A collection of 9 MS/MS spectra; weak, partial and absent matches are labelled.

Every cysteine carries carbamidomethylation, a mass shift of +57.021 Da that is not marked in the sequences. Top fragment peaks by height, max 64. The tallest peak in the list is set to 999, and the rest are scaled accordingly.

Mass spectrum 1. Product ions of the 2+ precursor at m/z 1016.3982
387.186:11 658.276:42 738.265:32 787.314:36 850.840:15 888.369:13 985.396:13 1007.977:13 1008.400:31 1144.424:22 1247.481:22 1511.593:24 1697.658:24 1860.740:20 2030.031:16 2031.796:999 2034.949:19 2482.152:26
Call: GNYWHETCFVCENCR
Assignment confidence: 0.99
Also possible: n/a
Modifications: only the fixed ones
Intensity explained: 88%
Cleavages seen: 7 of 14
Order not shown by the fragments: G1-N2, Y3-W4, C8-V10, C11-N13, C14-R15
Identified fragments: {"precursor": 2031.80, "b5": 658.28, "b6": 787.31, "y5": 738.27, "b13": 1697.66, "y11": 1511.59, "y8": 1144.42, "y13": 1860.74, "b7": 888.37}

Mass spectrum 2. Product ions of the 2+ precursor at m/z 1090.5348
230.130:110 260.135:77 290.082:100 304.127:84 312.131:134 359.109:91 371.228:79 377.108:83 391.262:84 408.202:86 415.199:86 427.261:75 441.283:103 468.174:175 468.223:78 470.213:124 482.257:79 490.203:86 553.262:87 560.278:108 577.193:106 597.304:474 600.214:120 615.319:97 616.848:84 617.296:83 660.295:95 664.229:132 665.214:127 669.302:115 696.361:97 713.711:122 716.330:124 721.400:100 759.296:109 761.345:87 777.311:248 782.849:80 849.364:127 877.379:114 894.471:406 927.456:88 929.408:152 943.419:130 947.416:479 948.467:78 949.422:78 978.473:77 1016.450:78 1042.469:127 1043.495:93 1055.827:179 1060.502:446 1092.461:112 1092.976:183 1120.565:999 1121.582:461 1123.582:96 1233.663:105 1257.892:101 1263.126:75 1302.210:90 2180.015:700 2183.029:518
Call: AVLSCETDALPEPTVTWYK
Assignment confidence: 0.90
Also possible: n/a
Modifications: only the fixed ones
Intensity explained: 34%
Cleavages seen: 8 of 18
Order not shown by the fragments: A1-S4, C5-E6, D8-A9, P11-E12, P13-T14, T16-K19
Identified fragments: {"y9": 1120.57, "b9": 947.42, "y4": 597.30, "b10": 1060.50, "y7": 894.47, "b9-H2O": 929.41, "b10-H2O": 1042.47, "y10": 1233.66, "y5": 696.36, "b6": 660.30, "b7": 761.35, "b4": 371.23}

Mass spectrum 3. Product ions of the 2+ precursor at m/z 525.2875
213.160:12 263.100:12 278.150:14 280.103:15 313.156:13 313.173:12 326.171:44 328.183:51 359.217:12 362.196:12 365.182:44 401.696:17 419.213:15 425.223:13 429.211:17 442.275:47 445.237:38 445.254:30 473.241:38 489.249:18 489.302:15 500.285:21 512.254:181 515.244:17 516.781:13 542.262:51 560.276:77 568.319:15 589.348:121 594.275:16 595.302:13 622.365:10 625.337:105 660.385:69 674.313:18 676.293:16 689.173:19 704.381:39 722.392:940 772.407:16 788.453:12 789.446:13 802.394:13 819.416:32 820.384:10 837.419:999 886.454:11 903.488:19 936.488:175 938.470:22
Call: LVDPLFSMK
Assignment confidence: 0.99
Also possible: n/a
Modifications: none
Intensity explained: 74%
Cleavages seen: 7 of 8
Order not shown by the fragments: M8-K9
Identified fragments: {"y7": 837.42, "y6": 722.39, "y4": 512.25, "y8": 936.49, "y5": 625.34, "y3": 365.18, "DPL internal": 326.17, "y6-H2O": 704.38, "DPLF internal": 473.24, "y7²⁺": 419.21, "y2": 278.15, "precursor-NH3²⁺": 516.78, "b2": 213.16, "y5²⁺": 313.17, "y7-NH3": 820.38}

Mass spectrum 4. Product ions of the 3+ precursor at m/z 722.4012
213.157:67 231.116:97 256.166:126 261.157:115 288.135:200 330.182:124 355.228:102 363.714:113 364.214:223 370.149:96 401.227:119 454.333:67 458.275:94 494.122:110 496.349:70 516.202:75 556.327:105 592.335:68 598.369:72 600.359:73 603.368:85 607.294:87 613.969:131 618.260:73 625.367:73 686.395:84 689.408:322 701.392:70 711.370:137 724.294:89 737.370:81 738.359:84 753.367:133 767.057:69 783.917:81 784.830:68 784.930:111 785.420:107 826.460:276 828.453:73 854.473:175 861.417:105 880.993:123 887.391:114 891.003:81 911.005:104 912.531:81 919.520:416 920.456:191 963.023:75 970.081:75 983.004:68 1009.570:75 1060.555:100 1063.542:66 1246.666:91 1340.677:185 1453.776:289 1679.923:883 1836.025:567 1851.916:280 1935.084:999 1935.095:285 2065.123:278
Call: VMVGVIILYDHVHPVGAFAK
Assignment confidence: 0.90
Also possible: n/a
Modifications: none
Intensity explained: 41%
Cleavages seen: 9 of 19
Order not shown by the fragments: V1-M2, G4-V5, Y9-V12, V15-K20
Identified fragments: {"y18": 1935.08, "y15": 1679.92, "y17": 1836.03, "y7": 689.41, "y13": 1453.78, "y8": 826.46, "y12": 1340.68, "VGV internal": 256.17, "b3": 330.18, "y16-H2O²⁺": 880.99, "b2": 231.12, "y14²⁺": 783.92, "y6": 592.34}

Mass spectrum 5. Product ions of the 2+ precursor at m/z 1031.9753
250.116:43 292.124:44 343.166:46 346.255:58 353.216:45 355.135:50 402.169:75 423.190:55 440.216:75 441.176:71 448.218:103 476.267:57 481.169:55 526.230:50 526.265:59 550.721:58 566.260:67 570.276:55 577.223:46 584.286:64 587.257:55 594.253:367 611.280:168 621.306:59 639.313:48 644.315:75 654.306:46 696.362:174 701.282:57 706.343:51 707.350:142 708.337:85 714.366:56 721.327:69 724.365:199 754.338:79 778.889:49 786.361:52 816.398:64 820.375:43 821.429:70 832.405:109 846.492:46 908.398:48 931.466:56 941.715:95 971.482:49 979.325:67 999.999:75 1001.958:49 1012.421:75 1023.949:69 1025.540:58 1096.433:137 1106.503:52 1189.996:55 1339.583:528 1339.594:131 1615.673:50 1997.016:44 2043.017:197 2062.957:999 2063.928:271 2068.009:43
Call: GLNYYLPMVEEDEHEPK
Assignment confidence: 0.90
Also possible: n/a
Modifications: none
Intensity explained: 31%
Cleavages seen: 7 of 16
Order not shown by the fragments: G1-Y4, M8-V9, E13-K17
Identified fragments: {"y11": 1339.58, "b5-NH3": 594.25, "b6": 724.37, "b5": 611.28, "b6-NH3": 707.35, "b4": 448.22, "y6": 754.34, "YYL internal": 440.22, "y8": 1012.42, "NYY internal": 441.18, "b7": 821.43, "y5-H2O": 621.31, "PMVEED internal": 701.28, "y5": 639.31}

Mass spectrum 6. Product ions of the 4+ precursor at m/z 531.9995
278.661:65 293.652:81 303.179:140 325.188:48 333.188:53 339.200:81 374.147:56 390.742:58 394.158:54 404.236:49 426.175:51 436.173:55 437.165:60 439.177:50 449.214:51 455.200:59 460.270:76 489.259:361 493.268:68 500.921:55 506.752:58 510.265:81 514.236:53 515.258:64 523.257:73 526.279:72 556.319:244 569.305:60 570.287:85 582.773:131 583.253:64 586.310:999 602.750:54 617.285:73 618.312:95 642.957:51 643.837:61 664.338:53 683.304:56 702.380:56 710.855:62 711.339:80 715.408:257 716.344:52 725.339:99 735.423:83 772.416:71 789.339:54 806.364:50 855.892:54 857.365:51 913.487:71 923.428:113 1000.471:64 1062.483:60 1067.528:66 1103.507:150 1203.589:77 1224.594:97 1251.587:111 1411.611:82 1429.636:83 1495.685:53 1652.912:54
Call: YTHLSCDKVFCQPWQR
Assignment confidence: 0.90
Also possible: n/a
Modifications: only the fixed ones
Intensity explained: 34%
Cleavages seen: 7 of 15
Order not shown by the fragments: Y1-L4, S5-D7, K8-F10, Q15-R16
Identified fragments: {"y4": 586.31, "y3": 489.26, "y8-NH3": 1103.51, "y2": 303.18, "b10": 1251.59, "b11": 1411.61, "b10-H2O²⁺": 617.29, "b4": 515.26, "y6-NH3": 857.37, "b7²⁺": 439.18}

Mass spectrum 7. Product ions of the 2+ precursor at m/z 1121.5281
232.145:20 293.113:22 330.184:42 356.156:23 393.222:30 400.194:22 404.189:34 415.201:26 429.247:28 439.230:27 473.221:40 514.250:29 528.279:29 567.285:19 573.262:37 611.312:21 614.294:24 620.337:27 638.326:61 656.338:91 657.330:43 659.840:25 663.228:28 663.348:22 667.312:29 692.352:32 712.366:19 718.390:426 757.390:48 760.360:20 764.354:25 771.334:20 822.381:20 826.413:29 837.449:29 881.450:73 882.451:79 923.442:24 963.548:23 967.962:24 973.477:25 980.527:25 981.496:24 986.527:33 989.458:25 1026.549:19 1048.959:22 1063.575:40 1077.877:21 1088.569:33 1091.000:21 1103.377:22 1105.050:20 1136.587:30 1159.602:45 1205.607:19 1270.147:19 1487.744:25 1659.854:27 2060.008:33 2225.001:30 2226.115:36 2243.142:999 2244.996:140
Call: FQQYVQECADILEWIGDK
Assignment confidence: 0.60
Also possible: n/a
Identified fragments: {"y10": 1159.60, "b3": 404.19, "y9": 1088.57, "b7": 923.44}

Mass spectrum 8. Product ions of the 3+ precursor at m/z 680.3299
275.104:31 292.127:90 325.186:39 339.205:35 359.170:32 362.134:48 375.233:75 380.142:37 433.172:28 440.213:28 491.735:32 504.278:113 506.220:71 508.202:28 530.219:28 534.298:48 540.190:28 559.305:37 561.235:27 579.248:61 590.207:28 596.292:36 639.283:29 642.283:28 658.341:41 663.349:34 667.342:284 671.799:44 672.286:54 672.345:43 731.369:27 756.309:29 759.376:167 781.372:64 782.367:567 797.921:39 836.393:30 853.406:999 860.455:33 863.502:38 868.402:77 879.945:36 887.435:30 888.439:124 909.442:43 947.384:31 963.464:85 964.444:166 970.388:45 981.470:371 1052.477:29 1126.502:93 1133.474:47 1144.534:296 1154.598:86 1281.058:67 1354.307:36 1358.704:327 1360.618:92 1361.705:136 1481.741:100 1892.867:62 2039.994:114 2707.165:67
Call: [-17.0265]-QNALLRSEYQADYESLR
Assignment confidence: 0.99
Also possible: n/a
Modifications: cyclisation to pyroglutamate on the N-terminus
Intensity explained: 54%
Cleavages seen: 8 of 16
Order not shown by the fragments: Q1-R6, S7-E8, S15-R17
Identified fragments: {"y7": 853.41, "y6": 782.37, "y8": 981.47, "y9": 1144.53, "y5": 667.34, "y8-NH3": 964.44, "y4": 504.28, "y9-H2O": 1126.50, "y11": 1360.62, "y8-H2O": 963.46, "y3": 375.23, "y11-NH3²⁺": 672.29, "y11-H2O²⁺": 671.80, "y7-NH3": 836.39, "SEYQ internal": 508.20}

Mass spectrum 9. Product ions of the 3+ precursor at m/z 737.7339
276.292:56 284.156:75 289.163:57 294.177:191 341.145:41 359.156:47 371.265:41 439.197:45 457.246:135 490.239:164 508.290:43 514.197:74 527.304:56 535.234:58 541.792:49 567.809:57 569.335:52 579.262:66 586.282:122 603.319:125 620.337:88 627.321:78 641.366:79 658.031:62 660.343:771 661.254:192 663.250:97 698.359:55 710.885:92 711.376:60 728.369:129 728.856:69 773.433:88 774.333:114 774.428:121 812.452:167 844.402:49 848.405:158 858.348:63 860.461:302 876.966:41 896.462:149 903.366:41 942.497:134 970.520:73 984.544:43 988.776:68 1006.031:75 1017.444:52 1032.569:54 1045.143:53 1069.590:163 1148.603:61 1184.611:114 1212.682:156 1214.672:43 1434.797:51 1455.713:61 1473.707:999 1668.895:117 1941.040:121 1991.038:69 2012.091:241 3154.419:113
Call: SLALGTFAHTPALASLGLSNNR
Assignment confidence: 0.90
Also possible: n/a
Modifications: none
Intensity explained: 29%
Cleavages seen: 10 of 21
Order not shown by the fragments: S1-L2, L4-T6, F7-T10, P11-A14, S19-N20, N21-R22
Identified fragments: {"y6": 660.34, "y8": 860.46, "y4": 490.24, "y12": 1212.68, "y9-H2O²⁺": 457.25, "y5": 603.32, "y16": 1668.90, "b15-H2O²⁺": 710.89, "y7": 773.43, "y20²⁺": 1006.03, "y19²⁺": 970.52, "y2": 289.16, "y17-NH3²⁺": 876.97}

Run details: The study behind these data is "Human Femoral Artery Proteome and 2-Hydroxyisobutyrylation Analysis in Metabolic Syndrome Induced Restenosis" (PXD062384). The sample under study is from Homo sapiens. The study examines how metabolic syndrome relates to restenosis after stenting in peripheral arterial disease, profiling the proteome and lysine 2-hydroxyisobutyrylation (Khib) in human femoral artery tissue. Whole-proteome and Khib-modified peptide analyses were performed on restenotic vessels from patients with and without metabolic syndrome. Digestion was done with trypsin. Spectrometer: timsTOF Pro. Fragment m/z values are singly charged equivalents where a charge could be assigned, and as recorded otherwise.